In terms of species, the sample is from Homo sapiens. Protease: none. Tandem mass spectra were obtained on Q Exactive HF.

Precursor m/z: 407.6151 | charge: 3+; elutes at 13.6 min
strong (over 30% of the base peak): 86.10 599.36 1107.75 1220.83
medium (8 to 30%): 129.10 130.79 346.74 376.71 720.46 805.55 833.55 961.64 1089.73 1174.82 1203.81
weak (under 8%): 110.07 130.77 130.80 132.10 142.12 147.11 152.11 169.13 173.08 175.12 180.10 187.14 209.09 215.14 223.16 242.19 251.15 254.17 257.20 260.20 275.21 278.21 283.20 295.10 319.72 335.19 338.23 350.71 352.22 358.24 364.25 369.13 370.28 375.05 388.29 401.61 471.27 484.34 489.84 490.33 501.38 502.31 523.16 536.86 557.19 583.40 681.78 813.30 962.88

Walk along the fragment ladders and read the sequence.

Precursor m/z 407.6151, charge 3+, neutral mass 1219.823 Da.

Take water plus a proton (19.018) as the start and read the y series from the C-terminus:
y1 132.10: +113.08 = L/I
y2 260.20: +128.10 = K
y3 388.29: +128.09 = K
y4 501.38: +113.09 = L/I
Subtracting the last y ion from MH+: 719.45 = a stretch that the mass alone does not identify

From a start of one proton (1.007), the b ions read from the N-terminal end:
b 484.34: +483.33 = a stretch that the mass alone does not identify
b 583.40: +99.06 = V
b 720.46: +137.06 = H
b 833.55: +113.09 = L/I
b 961.64: +128.09 = K
b 1089.73: +128.09 = K
From the end of the b ladder to the whole peptide (MH+, less water): 113.09 = L/I

From these steps alone: (483.33 Da)VHLKKL. Mass does not tell L from I, so L stands for either.

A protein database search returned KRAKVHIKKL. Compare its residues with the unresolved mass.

483.33 Da is KRAK, whose residues add up to 483.328.
The peptide's calculated mass is 1219.824 Da.

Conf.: confident, 99%
Fragment annotation: y1 = 132.10, y2 = 260.20, y3 = 388.29, y4 = 501.38, y5++ = 319.72, b4 = 484.34, b5 = 583.40, b6 = 720.46, b7 = 833.55, b8 = 961.64, b9 = 1089.73, y2-H2O = 242.19, y3-H2O = 370.28, b3-H2O = 338.23, b5-H2O++ = 283.20, b6-NH3++ = 352.22, b9-NH3++ = 536.86, a7 = 805.55, precursor-H2O+++ = 401.61, precursor = 1220.83, imm. L/I = 86.10, imm. H = 110.07